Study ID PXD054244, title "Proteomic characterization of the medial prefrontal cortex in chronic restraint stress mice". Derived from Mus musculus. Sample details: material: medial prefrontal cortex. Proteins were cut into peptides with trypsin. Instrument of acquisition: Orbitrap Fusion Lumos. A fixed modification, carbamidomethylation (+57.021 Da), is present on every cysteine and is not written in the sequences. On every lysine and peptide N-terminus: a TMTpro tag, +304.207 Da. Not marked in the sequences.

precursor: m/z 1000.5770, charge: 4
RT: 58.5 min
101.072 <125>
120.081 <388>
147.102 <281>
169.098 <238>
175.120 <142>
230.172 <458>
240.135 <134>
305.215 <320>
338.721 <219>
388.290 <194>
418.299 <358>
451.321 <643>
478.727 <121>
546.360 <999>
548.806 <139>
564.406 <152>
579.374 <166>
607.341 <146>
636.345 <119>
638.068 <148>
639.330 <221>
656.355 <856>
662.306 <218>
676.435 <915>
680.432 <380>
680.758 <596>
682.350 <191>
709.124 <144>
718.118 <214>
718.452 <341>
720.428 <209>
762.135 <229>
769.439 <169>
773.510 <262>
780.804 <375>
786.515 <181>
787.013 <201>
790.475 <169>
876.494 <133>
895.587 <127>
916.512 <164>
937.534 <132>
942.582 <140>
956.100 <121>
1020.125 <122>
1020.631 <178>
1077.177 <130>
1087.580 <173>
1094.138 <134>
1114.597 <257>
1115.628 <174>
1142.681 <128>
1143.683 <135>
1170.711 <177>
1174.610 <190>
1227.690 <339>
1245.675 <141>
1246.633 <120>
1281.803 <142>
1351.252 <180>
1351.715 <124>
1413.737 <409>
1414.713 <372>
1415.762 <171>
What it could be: {"GTKPFKPLEQLMGVFPAASGNFLPPTWR": "probable"}
Precursor error: +9.1 ppm
Intensity explained: 36%
Bonds covered: 13 of 27
Order not shown by the fragments: G1-K3, P4-K6, P7-E9, M12-G13, V14-F15, P16-A18, G20-N21, P24-W27
Matched peaks:
  656.355 y5+
  1413.737 y13+
  120.081 immonium F
  680.432 b10+++
  780.804 b13+++
  718.452 b11+++ M+1
  305.215 tag ion
  639.330 y5-NH3+
  718.118 b11+++
  787.013 b6++ M+1
  1174.610 y10+
  786.515 b6++
  1020.631 b10++ M+1
  1170.711 b13++
  1087.580 y9+
  769.439 y6+
  916.512 y7+
  175.120 y1+
  240.135 PAA internal
  895.587 b3+
  101.072 immonium Q
  1020.125 b10++
  956.100 b9++